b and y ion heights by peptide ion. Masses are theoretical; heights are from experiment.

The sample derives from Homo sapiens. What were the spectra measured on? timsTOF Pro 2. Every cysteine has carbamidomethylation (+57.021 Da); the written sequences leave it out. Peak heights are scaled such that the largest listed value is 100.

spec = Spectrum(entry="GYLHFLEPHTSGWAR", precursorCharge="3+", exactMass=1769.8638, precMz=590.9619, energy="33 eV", ions={334.176: (42.7, "b3+"), 366.197: (72.6, "b6++"), 432.235: (59.2, "y3+"), 456.228: (66.3, "y8++"), 471.235: (47.1, "b4+"), 489.257: (55.4, "y4+"), 547.775: (86.6, "b9++"), 576.289: (32.5, "y5+"), 577.291: (58.6, "y10++"), 598.298: (70.7, "b10++"), 618.303: (78.3, "b5+"), 641.814: (45.2, "b11++"), 650.825: (60.5, "y11++"), 677.337: (100.0, "y6+"), 719.355: (85.4, "y12++"), 731.388: (15.9, "b6+"), 814.395: (41.4, "y7+"), 860.430: (29.3, "b7+"), 911.448: (63.0, "y8+"), 957.483: (47.8, "b8+"), 1040.491: (50.3, "y9+"), 1153.575: (11.5, "y10+"), 1300.643: (38.8, "y11+")})

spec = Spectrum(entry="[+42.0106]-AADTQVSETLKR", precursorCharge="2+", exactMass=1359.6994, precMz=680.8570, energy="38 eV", ions={300.119: (41.8, "b3+"), 303.214: (75.4, "y2+"), 401.167: (60.6, "b4+"), 416.298: (82.8, "y3+"), 517.346: (58.2, "y4+"), 529.225: (49.2, "b5+"), 628.294: (54.9, "b6+"), 646.388: (36.9, "y5+"), 715.326: (59.0, "b7+"), 733.420: (72.1, "y6+"), 832.489: (100.0, "y7+"), 945.416: (18.8, "b9+"), 960.547: (69.7, "y8+"), 1061.595: (61.5, "y9+"), 1176.622: (49.2, "y10+"), 1247.659: (34.4, "y11+")})

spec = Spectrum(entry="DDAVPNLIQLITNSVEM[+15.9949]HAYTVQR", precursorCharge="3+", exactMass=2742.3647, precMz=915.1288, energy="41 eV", ions={302.098: (63.8, "b3+"), 401.167: (100.0, "b4+"), 402.246: (33.5, "y3+"), 503.294: (15.6, "y4+"), 666.357: (24.5, "y5+"), 776.365: (34.8, "y13++"), 832.907: (49.6, "y14++"), 838.430: (30.3, "b8+"), 889.449: (69.2, "y15++"), 1010.020: (24.5, "y17++"), 1150.531: (35.7, "y9+"), 1172.110: (35.3, "y20++")})

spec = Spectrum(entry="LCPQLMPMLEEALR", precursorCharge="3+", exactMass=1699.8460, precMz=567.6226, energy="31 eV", ions={359.240: (73.2, "y3+"), 479.755: (100.0, "y8++"), 488.283: (46.5, "y4+"), 499.233: (60.6, "b4+"), 612.317: (39.4, "b5+"), 617.325: (41.7, "y5+"), 714.373: (52.7, "y12++"), 730.409: (54.3, "y6+"), 743.358: (62.2, "b6+"), 861.450: (74.8, "y7+"), 958.503: (81.9, "y8+"), 1084.535: (7.9, "b9+"), 1089.543: (55.9, "y9+")})

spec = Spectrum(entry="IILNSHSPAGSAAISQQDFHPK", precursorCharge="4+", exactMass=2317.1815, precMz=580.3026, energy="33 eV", ions={244.166: (53.4, "y2+"), 381.224: (100.0, "y3+"), 528.293: (33.6, "y4+"), 643.320: (65.1, "y5+"), 693.344: (52.1, "y13++"), 765.425: (43.1, "b7+"), 771.378: (58.2, "y6+"), 777.389: (30.1, "y15++"), 899.437: (8.2, "y7+"), 986.469: (81.5, "y8+"), 990.537: (38.4, "b10+"), 1099.553: (31.5, "y9+"), 1148.606: (34.3, "b12+"), 1170.590: (65.1, "y10+"), 1219.643: (85.6, "b13+"), 1241.627: (16.4, "y11+")})